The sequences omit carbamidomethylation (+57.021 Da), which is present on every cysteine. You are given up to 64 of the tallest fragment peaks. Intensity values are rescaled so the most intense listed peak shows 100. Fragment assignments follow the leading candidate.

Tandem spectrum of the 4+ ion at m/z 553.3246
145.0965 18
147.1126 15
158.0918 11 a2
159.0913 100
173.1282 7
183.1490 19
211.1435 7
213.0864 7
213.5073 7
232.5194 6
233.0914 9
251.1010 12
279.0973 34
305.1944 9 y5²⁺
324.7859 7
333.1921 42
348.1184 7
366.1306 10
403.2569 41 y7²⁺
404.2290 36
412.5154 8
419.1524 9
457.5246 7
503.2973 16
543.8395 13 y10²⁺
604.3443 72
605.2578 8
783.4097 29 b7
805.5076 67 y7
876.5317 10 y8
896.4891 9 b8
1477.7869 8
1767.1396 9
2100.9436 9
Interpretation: NAIRVDNLLDPIAPVHAILR
Confidence: good, 90%
Modifications: none | Formula: C99H168N30O27 | Calculated monoisotopic mass: 2209.2695 Da | Explained intensity: 28% | Bond coverage: 6 of 19 | Source protein: Guanine nucleotide-binding protein-like 3 homolog (nst-1, Q21086) | Protein positions: 331-350 | Species: Caenorhabditis elegans | Residues the ladder does not order: N1-N7, L9-D10, P11-I12, P14-V15, H16-R20

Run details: Organism(s): Caenorhabditis elegans. The peptides result from digestion with trypsin. Spectra from Q Exactive. Processing: isotope clusters collapsed and converted to charge 1; other peaks left as measured.